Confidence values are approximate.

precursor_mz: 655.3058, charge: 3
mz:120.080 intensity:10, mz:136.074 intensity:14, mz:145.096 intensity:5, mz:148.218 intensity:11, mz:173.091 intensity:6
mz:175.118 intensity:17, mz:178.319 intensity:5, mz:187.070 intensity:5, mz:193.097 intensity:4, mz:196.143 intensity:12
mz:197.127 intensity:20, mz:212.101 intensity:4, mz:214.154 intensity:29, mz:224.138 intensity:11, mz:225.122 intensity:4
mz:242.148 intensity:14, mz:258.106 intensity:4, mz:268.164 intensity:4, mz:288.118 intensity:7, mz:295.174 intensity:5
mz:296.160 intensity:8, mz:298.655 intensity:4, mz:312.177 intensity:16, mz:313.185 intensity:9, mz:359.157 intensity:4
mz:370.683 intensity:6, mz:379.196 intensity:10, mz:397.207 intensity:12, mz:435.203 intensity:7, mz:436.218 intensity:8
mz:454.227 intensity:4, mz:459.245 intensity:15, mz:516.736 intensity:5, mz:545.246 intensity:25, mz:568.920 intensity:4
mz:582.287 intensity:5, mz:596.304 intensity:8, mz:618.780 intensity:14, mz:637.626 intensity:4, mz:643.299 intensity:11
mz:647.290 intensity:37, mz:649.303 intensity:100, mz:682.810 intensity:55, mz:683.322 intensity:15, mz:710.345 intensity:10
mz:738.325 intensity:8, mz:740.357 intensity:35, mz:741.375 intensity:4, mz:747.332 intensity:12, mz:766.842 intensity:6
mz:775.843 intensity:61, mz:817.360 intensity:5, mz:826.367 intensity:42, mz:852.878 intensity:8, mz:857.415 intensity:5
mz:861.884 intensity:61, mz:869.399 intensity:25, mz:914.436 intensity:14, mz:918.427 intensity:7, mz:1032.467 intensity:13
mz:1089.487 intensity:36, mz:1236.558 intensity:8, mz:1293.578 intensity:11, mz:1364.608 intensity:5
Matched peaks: 175.118 -> y(1) +R, 312.177 -> y(2) +H, 459.245 -> y(3) +F, 596.304 -> y(4) +H, 298.655 -> y(4)^2, 740.357 -> y(6) +GS, 370.683 -> y(6)^2, 869.399 -> y(7) +E, 435.203 -> y(7)^2, 1032.467 -> y(8) +Y, 516.736 -> y(8)^2, 1089.487 -> y(9) +G, 545.246 -> y(9)^2, 1236.558 -> y(10) +F, 618.780 -> y(10)^2, 1293.578 -> y(11) +G, 647.290 -> y(11)^2, 1364.608 -> y(12) +A, 682.810 -> y(12)^2, 747.332 -> y(13)^2 +E, 775.843 -> y(14)^2 +G, 826.367 -> y(15)^2 +T, 861.884 -> y(16)^2 +A, 918.427 -> y(17)^2 +L, 242.148 -> b(2) +QL, 313.185 -> b(3) +A, 738.325 -> y(13)-H2O^2, 766.842 -> y(14)-H2O^2, 817.360 -> y(15)-H2O^2, 852.878 -> y(16)-H2O^2, 224.138 -> b(2)-H2O, 225.122 -> b(2)-NH3, 295.174 -> b(3)-H2O, 296.160 -> b(3)-NH3, 397.207 -> b(4)-NH3, 454.227 -> b(5)-NH3, 582.287 -> b(6)-H2O, 710.345 -> b(8)-H2O, 857.415 -> b(9)-H2O, 914.436 -> b(10)-H2O, 214.154 -> a(2), 649.303 -> precursor-H2O^3, 145.096 -> AT-CO internal, 173.091 -> AT internal, 187.070 -> GE internal, 258.106 -> GEA internal, 288.118 -> TGE internal, 359.157 -> ATGE internal, 120.080 -> F immonium, 136.074 -> Y immonium
Proposed peptide: QLATGEAGFGYEGSHFHR
Certainty: 99%
Other contenders: none found
PTMs: none
Calculated monoisotopic mass: 1962.8973 Da
Measured neutral mass: 1962.896 Da
Residues the ladder does not order: G13-S14

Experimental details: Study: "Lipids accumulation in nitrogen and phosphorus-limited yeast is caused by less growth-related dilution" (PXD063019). The study covers Yarrowia lipolytica and Rhodotorula toruloides. Proteolysis: trypsin. Fragmentation type: HCD.